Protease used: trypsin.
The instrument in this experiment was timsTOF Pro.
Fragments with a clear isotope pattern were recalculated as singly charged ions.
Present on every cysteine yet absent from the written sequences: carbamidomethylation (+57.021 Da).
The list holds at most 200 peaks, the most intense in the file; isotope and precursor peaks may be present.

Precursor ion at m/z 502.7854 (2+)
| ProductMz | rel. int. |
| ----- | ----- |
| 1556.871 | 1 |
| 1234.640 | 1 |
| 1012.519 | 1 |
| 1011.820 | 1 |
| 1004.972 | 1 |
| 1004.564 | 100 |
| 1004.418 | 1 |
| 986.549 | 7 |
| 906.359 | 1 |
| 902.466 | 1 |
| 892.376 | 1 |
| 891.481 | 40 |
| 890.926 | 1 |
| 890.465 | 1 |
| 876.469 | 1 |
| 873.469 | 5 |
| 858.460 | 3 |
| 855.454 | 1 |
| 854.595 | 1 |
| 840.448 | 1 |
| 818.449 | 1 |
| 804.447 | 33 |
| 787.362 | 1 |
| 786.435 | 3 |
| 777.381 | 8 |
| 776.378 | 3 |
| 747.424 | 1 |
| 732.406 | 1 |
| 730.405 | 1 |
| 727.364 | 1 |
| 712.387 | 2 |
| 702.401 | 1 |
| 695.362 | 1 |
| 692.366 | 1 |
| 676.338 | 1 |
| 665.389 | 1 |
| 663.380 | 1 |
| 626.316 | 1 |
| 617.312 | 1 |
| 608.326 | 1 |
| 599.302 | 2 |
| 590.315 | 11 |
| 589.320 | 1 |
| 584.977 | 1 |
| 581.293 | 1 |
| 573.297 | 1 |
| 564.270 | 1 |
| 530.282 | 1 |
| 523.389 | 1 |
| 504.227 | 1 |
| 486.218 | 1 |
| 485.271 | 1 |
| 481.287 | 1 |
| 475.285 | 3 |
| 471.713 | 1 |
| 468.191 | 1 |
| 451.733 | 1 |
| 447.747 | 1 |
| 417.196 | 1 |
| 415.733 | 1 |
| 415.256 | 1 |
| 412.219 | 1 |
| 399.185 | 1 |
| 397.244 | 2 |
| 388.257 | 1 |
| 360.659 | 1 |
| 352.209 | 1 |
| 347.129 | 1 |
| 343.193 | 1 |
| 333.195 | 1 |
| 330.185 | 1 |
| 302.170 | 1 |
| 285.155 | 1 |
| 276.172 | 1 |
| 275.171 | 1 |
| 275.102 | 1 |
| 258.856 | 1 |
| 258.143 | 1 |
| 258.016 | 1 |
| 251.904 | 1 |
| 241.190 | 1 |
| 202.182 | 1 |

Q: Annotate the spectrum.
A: y2 +QK = 275.171, y3 +I = 388.257, y4 +S = 475.285, y5 +D = 590.315, y6 +K(hib) = 804.447, y7 +S = 891.481, b3 +ISK(hib) = 415.256, b4 +D = 530.282, b5 +S = 617.312, b6 +I = 730.405, b7 +Q = 858.460, y2-NH3 = 258.143, y6-H2O = 786.435, y7-H2O = 873.469, b3-H2O = 397.244, b5-H2O = 599.302, b6-H2O = 712.387, b7-H2O = 840.448, a5 = 589.320, a6 = 702.401, precursor = 1004.564, SK(hib) internal = 302.170, SK(hib)D-H2O internal = 399.185, SK(hib)D internal = 417.196, SK(hib)DS internal = 504.227

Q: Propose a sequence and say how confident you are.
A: ISK(hib)DSIQK
Match confidence: probable, 90%
Alternatives: none close

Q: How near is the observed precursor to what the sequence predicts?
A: Theoretical m/z = 502.7848, thus error = +1.3 ppm.

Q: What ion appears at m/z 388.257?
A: m/z 388.257 is due to y3, that is, the last 3 residues (IQK), charge 1+.

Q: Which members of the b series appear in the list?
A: b3, b4, b5, b6 and b7.